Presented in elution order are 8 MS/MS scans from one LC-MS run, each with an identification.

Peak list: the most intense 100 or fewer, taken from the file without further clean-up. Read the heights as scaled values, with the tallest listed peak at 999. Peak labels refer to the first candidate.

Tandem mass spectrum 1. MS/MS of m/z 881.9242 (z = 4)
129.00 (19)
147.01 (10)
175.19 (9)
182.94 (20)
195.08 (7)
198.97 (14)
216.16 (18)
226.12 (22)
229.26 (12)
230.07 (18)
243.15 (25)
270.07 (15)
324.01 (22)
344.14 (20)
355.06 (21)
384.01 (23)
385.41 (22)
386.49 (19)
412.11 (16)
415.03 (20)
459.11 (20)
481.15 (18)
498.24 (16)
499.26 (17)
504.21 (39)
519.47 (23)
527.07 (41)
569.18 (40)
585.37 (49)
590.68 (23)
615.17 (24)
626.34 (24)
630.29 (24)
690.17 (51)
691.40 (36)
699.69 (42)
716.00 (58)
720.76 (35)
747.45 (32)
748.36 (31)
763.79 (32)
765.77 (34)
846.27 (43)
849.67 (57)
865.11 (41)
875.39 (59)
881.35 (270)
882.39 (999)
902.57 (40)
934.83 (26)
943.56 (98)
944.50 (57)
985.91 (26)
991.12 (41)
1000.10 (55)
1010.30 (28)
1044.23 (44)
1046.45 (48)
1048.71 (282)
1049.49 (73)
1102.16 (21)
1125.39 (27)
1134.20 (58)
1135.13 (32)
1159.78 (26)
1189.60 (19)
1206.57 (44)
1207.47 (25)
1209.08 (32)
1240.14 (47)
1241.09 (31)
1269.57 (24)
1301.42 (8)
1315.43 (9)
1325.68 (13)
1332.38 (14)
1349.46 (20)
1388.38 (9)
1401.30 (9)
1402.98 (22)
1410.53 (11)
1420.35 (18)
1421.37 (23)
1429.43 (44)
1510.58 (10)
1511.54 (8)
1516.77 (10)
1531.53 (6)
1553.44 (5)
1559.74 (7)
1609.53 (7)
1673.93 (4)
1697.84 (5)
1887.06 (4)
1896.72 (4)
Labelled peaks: y1 147.01 | y3^2+ 195.08 | y5 585.37 | y11 1206.57 | y19^2+ 943.56 | y20^2+ 1000.10 | y21^2+ 1048.71 | y21^3+ 699.69 | y23^2+ 1134.20 | y25^2+ 1240.14 | y26^3+ 846.27 | y27^3+ 865.11 | y28^2+ 1325.68 | b6 690.17 | b7 747.45 | b8 875.39 | b11 1046.45 | b14 1315.43 | b16^2+ 763.79 | y1-H2O 129.00 | y11-NH3 1189.60 | y20-H2O^2+ 991.12 | b33-H2O^2+ 1559.74 | a2 243.15 | a5 499.26 | y11 iso1 1207.47
Hits: {"NRNAAYGQGGGPDGNPLGGAQSHAAPGNESHPVLEK": "near certain"}
Theoretical neutral mass: 3523.6577 Da
Matched intensity: 29%
From protein: YTH domain-containing family protein (XELAEV_18043576mg, A0A974H2I5)
Measured neutral mass: 3523.668 Da
Residues the ladder does not order: N1-Y6, P12-D13, G18-A25, P26-H31, P32-V33, L34-E35

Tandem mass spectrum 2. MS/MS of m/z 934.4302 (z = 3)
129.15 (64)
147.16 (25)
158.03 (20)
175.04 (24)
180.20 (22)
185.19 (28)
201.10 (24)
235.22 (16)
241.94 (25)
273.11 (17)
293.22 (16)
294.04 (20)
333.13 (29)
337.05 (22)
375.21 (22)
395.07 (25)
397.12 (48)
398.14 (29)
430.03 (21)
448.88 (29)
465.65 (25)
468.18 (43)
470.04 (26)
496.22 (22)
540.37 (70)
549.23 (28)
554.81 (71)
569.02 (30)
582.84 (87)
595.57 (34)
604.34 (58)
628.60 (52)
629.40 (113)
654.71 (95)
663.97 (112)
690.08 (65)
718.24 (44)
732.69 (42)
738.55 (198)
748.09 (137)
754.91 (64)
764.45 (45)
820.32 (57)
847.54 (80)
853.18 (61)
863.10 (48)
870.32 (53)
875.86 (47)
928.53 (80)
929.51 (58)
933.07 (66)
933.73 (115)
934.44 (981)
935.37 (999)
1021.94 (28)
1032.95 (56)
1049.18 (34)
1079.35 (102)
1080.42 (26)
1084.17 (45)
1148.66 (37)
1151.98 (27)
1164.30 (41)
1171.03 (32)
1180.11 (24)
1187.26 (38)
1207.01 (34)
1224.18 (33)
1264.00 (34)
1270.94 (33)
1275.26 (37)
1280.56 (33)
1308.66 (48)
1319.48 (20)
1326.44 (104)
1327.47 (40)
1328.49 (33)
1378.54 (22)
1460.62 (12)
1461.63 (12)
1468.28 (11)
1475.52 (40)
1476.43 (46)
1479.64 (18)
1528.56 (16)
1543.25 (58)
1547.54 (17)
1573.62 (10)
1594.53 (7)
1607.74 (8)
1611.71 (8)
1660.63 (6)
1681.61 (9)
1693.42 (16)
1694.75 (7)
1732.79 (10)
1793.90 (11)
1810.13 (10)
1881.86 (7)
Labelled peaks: y1 147.16 | y8^2+ 468.18 | y10 1079.35 | y10^2+ 540.37 | y13 1378.54 | y13^2+ 690.08 | y14 1475.52 | y14^2+ 738.55 | y16^2+ 847.54 | b3^2+ 158.03 | b10^2+ 554.81 | b12 1326.44 | b12^2+ 663.97 | b14^2+ 748.09 | b15 1607.74 | y2-NH3 201.10 | y15-H2O 1528.56 | y19-H2O^2+ 1032.95 | a16 1694.75 | y12^2+ or b12-H2O^2+ 654.71 | p-H2O^3+ 928.53 | y10 iso1 1080.42 | b12 iso1 1327.47
Hits: {"KDAGEFAHHDFAPALDSGTSEEDRAK": "very likely"}
Theoretical neutral mass: 2800.2689 Da
Matched intensity: 24%
Measured neutral mass: 2800.269 Da
Residues the ladder does not order: K1-A3, G4-D10, F11-A12, S17-G18, T19-A25

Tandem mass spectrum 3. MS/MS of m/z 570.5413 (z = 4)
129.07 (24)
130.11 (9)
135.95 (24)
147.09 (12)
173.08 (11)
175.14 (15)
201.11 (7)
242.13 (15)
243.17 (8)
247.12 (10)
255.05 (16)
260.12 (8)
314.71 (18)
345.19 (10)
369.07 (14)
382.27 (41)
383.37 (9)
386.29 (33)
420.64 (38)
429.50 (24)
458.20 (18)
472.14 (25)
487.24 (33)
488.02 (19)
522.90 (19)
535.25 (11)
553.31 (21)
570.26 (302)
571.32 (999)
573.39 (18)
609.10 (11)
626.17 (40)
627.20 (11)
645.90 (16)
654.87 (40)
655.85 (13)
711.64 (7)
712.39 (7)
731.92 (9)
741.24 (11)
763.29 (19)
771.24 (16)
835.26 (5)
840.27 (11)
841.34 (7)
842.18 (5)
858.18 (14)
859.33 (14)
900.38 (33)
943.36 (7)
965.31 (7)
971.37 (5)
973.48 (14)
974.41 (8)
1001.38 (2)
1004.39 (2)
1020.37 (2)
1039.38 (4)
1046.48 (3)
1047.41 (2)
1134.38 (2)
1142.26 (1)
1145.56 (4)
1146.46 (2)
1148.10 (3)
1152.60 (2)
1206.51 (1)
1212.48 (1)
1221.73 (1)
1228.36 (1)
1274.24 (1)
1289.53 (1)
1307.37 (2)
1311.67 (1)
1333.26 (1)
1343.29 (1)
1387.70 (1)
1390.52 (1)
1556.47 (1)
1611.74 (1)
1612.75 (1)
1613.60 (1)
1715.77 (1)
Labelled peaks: y1 175.14 | y6 626.17 | y7 763.29 | y9 973.48 | y9^2+ 487.24 | y10^2+ 522.90 | y11 1145.56 | y11^2+ 573.39 | y12^2+ 654.87 | y13^2+ 711.64 | b4^2+ 255.05 | b6 771.24 | b6^2+ 386.29 | b7 858.18 | b7^2+ 429.50 | b8 971.37 | b9 1134.38 | b7-H2O 840.27 | a8 943.36 | imm(Y) 135.95 | y6 iso1 627.20 | b7-H2O iso1 841.34 | y9 iso1 974.41 | y11 iso1 1146.46
Hits: {"HRNTFDSIYTAPLHGGLHSR": "near certain"}
Theoretical neutral mass: 2278.1355 Da
Matched intensity: 18%
From protein: TRAF-type zinc finger domain-containing protein 1 (trafd1.L, A0A1L8I1A6)
Measured neutral mass: 2278.136 Da
Residues the ladder does not order: H1-T4, F5-D6, P12-L13, G15-S19

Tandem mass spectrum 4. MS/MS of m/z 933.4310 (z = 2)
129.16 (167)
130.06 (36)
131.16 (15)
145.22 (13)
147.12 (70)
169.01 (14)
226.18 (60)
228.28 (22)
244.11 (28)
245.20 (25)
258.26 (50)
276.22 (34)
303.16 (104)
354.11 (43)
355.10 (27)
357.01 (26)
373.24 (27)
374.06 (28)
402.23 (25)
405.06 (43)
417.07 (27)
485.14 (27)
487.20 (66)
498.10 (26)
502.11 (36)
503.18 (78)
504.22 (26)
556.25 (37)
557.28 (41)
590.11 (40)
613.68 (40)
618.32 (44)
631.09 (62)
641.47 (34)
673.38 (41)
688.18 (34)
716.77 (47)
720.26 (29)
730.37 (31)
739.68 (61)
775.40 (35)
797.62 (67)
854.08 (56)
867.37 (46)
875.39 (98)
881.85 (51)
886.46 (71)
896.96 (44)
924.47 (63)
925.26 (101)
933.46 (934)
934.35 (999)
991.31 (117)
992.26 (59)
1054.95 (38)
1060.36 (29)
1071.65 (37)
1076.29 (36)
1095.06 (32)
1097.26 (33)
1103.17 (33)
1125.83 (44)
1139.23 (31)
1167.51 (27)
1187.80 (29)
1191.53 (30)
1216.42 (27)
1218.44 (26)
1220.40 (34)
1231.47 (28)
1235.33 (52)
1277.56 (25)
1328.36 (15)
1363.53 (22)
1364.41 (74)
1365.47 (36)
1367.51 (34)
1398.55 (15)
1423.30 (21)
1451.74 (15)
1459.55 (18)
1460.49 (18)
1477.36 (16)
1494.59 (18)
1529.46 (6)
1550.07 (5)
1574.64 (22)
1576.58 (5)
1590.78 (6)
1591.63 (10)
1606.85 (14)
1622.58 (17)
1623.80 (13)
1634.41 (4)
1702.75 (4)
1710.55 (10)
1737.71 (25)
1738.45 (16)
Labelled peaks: y1 147.12 | y2 276.22 | y4 503.18 | y5 631.09 | y7 875.39 | y9 1076.29 | y11 1220.40 | y12 1277.56 | y13 1364.41 | y15 1622.58 | y16 1737.71 | b2 244.11 | b3 373.24 | b4 502.11 | b10 991.31 | b12 1235.33 | b13 1363.53 | b14 1477.36 | b15 1590.78 | y1-H2O 129.16 | b2-H2O 226.18 | b12-NH3 1218.44 | b14-H2O 1459.55 | b16-NH3 1702.75 | p-H2O^2+ 924.47 | p-NH3^2+ 925.26 | y4 iso1 504.22 | b10 iso1 992.26 | y13 iso1 1365.47
Hits: {"KDEESGGSSNPFQNLEK": "near certain"}
Theoretical neutral mass: 1864.8439 Da
Matched intensity: 26%
From protein: Coatomer subunit gamma (copg1.S, A0A974HM99)
Measured neutral mass: 1864.847 Da
Residues the ladder does not order: G7-S8, S9-N10, P11-F12

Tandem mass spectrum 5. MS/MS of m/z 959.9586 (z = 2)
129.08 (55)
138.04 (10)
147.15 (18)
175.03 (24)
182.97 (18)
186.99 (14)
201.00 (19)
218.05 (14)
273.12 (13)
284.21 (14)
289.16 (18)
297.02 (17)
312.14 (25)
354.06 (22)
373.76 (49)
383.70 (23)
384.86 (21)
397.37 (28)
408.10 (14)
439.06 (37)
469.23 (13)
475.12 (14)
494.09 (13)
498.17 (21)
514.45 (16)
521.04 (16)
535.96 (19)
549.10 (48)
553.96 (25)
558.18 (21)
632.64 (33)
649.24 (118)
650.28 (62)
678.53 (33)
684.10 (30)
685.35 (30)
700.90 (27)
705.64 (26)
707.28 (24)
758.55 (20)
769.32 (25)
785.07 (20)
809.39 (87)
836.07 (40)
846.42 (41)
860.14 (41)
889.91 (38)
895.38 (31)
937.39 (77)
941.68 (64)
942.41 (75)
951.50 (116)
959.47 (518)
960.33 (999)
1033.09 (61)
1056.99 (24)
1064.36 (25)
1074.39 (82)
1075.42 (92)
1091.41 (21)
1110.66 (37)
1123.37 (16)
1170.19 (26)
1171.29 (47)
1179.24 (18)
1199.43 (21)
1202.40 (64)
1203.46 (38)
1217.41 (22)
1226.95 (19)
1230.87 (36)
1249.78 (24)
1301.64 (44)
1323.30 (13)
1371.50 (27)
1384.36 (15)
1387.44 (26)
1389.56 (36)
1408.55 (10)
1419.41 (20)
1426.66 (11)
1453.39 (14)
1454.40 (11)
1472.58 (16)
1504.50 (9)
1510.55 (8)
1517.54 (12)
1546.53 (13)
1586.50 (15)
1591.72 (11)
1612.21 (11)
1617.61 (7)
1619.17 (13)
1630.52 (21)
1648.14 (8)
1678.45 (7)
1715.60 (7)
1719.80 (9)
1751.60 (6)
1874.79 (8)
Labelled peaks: y1 175.03 | y2 289.16 | y4 549.10 | y5 678.53 | y6 809.39 | y7 937.39 | y8 1074.39 | y9 1202.40 | y10 1301.64 | y14^2+ 860.14 | b2 201.00 | b10 1110.66 | b14 1630.52 | y11-NH3 1371.50 | b2-H2O 182.97 | b3-H2O 297.02 | y9 iso1 1203.46
Hits: {"LSNSESVQHQMEFLNR": "near certain"}
Theoretical neutral mass: 1917.9003 Da
Matched intensity: 16%
Measured neutral mass: 1917.903 Da
Residues the ladder does not order: L1-S2, N3-S6, F13-L14

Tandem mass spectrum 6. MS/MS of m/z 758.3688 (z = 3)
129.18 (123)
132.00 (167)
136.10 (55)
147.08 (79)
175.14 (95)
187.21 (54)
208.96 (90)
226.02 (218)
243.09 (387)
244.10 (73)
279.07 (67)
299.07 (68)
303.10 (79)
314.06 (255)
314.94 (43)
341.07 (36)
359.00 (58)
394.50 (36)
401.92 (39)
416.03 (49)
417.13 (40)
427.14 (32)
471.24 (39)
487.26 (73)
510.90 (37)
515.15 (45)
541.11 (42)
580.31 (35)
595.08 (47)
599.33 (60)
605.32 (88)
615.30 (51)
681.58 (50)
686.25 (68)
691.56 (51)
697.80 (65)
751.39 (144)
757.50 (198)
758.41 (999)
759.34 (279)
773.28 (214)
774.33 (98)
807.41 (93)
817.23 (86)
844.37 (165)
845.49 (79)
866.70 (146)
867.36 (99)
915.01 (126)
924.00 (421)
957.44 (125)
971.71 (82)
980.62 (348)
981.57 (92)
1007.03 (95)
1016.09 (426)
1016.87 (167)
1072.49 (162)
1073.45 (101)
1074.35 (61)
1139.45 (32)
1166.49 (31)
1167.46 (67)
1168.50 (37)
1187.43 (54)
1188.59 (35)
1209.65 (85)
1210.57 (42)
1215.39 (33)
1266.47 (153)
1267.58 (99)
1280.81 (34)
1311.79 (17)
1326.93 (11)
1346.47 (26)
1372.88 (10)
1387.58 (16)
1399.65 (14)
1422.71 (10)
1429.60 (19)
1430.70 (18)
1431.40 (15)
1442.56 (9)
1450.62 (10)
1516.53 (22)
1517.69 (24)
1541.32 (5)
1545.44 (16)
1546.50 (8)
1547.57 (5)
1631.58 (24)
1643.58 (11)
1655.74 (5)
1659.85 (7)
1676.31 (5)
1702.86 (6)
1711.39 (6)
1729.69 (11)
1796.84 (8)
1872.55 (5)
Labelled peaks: y1 175.14 | y2 303.10 | y3 416.03 | y4 487.26 | y5 615.30 | y6 686.25 | y7 773.28 | y9 957.44 | y10 1072.49 | y11 1209.65 | y11^2+ 605.32 | y12 1266.47 | y14 1516.53 | y15 1631.58 | y16^2+ 866.70 | y17^2+ 924.00 | y18^2+ 980.62 | y19^2+ 1016.09 | b2 243.09 | b3 314.06 | b4 427.14 | b5 541.11 | y15-H2O^2+ 807.41 | y17-H2O^2+ 915.01 | b2-NH3 226.02 | y8 or b8 844.37 | y18-H2O^2+ or y18-NH3^2+ 971.71 | imm(Y) 136.10 | y7 iso1 774.33 | y10 iso1 1073.45 | y11 iso1 1210.57 | y12 iso1 1267.58 | y14 iso1 1517.69
Hits: {"NQALNTDSYGHDLASAQALQR": "near certain"}
Theoretical neutral mass: 2272.0832 Da
Matched intensity: 51%
Measured neutral mass: 2272.085 Da
Residues the ladder does not order: N1-Q2, S8-Y9, L13-A14

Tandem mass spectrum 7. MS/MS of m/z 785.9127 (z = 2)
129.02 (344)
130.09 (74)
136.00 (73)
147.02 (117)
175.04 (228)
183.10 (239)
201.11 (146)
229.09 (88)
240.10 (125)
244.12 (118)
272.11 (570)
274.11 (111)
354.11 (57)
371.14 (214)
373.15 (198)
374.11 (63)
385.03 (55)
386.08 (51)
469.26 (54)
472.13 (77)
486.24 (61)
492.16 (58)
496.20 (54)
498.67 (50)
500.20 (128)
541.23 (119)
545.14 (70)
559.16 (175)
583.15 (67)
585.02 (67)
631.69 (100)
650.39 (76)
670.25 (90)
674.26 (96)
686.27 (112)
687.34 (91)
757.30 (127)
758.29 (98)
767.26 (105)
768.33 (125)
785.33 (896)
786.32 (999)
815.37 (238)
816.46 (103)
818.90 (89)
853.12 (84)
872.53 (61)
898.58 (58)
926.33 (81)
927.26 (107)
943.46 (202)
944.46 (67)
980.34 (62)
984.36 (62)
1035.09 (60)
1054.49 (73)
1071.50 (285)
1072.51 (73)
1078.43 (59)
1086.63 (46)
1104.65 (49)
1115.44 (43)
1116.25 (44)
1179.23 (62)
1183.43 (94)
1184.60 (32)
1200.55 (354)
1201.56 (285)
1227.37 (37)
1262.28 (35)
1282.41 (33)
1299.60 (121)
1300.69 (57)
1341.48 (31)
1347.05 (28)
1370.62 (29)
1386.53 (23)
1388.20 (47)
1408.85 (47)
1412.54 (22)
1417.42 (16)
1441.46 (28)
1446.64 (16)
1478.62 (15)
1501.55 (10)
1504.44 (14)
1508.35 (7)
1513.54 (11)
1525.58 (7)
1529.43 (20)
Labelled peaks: y1 175.04 | y2 274.11 | y3 373.15 | y5 559.16 | y6 687.34 | y7 815.37 | y8 943.46 | y9 1071.50 | y10 1200.55 | y11 1299.60 | y11^2+ 650.39 | y12 1370.62 | b2 201.11 | b3 272.11 | b4 371.14 | b5 500.20 | y5-H2O 541.23 | y6-NH3 670.25 | y9-NH3 1054.49 | b2-H2O 183.10 | a3 244.12 | a9 984.36 | y3 iso1 374.11 | y7 iso1 816.46 | y8 iso1 944.46 | y9 iso1 1072.51 | y10 iso1 1201.56 | y11 iso1 1300.69
Hits: {"(+42.01)-SAAVEQQQQSVVVR": "near certain"}
Theoretical neutral mass: 1569.8111 Da
Matched intensity: 44%
From protein: Perilipin (plin2.S, A0A8J0TRN6)
Measured neutral mass: 1569.811 Da
Residues the ladder does not order: S1-A2, S10-V11

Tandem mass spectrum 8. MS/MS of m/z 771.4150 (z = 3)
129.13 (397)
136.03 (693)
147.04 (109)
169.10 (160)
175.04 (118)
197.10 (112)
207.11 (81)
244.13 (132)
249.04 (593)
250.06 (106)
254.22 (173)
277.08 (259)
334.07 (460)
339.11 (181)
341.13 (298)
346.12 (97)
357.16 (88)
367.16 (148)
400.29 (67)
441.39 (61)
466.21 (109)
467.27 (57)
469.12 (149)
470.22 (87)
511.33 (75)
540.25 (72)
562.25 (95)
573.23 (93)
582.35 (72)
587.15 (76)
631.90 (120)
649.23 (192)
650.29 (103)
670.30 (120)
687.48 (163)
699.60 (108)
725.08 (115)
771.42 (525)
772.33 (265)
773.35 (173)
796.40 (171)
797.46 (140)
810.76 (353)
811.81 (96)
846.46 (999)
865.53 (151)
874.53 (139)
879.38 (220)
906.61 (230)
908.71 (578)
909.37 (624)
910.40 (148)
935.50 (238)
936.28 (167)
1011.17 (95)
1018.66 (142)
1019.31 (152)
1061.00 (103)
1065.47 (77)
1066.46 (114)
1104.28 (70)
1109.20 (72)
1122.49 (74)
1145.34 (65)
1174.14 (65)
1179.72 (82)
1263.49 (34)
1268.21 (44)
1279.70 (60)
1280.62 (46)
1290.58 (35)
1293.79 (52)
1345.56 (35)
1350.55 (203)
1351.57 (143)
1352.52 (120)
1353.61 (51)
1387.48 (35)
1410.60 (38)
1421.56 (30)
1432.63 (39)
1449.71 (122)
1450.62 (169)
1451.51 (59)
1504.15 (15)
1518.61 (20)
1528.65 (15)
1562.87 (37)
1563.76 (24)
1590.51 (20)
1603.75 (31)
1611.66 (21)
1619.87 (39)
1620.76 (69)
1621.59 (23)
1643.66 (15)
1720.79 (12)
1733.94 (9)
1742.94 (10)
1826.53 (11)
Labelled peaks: y1 147.04 | y3 346.12 | y5 562.25 | y6 649.23 | y7 796.40 | y8 909.37 | y10 1065.47 | y13 1350.55 | y14 1449.71 | y15 1562.87 | y16 1619.87 | y16^2+ 810.76 | y18^2+ 908.71 | y20^2+ 1018.66 | b2 277.08 | b3 334.07 | y14-NH3 1432.63 | a2 249.04 | a4 469.12 | b10 or b20^2+ 1019.31 | imm(Y) 136.03 | y6 iso1 650.29 | y8 iso1 910.40 | y13 iso1 1351.57 | y15 iso1 1563.76
Hits: {"IYGYPVGIVGNNGVLFSESAKK": "near certain"}
Theoretical neutral mass: 2311.2212 Da
Matched intensity: 40%
From protein: Methylcrotonoyl-CoA carboxylase beta chain, mitochondrial (mccc2.S, A2VD97)
Measured neutral mass: 2311.223 Da
Residues the ladder does not order: I1-Y2, P5-V6, G10-N12, G13-V14, E18-S19, A20-K21

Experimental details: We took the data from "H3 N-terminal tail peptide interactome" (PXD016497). The sample originates from Xenopus laevis. Sample details: material: egg extract; extract: biotinylated H3.3 N-terminal tail peptide pull-down, streptavidin beads. Protease for the digest: trypsin. Tandem mass spectra were obtained on Orbitrap Fusion by means of HCD fragmentation. The fragment scans are low resolution (about ±0.5 m/z).